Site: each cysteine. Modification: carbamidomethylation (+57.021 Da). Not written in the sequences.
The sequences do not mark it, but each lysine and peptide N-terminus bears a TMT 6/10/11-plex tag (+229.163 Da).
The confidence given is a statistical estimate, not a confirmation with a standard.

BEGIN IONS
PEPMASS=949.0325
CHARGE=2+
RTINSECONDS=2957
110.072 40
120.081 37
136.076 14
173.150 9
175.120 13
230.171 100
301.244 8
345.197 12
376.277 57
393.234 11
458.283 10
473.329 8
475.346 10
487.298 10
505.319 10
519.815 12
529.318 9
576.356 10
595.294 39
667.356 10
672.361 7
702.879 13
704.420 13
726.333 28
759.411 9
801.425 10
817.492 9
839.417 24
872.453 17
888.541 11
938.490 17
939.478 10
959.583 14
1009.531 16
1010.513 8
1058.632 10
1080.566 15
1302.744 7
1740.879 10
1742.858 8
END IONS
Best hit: YSDMIVAAIQAEK
Reliability: 0.99
Monoisotopic mass: 1896.0432 Da
Intensity explained: 61%
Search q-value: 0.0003
From protein: Histone H1.0 (H1-0, P07305)
Taxon: Homo sapiens
Measured neutral mass: 1896.050 Da
Order not shown by the fragments: S2-D3
Peak identities:
  136.076 imm. Y
  230.171 tag ion
  376.277 y1
  393.234 b1
  487.298 y2-H2O
  505.319 y2
  576.356 y3
  595.294 b3
  704.420 y4
  726.333 b4
  817.492 y5
  839.417 b5
  888.541 y6
  938.490 b6
  959.583 y7
  1009.531 b7
  1058.632 y8
  1080.566 b8
  1302.744 y10

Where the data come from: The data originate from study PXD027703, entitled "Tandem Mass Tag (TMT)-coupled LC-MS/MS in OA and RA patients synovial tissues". The sample under study is from Homo sapiens. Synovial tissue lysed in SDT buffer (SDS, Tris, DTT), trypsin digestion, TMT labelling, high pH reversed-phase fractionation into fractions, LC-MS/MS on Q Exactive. Recorded for this sample: run type: fraction series; material: synovial tissue; mixed groups: rheumatoid arthritis pools and osteoarthritis pools; extract: high pH reversed-phase peptide fraction. Digestion was done with trypsin. Data were collected with HCD fragmentation on Q Exactive.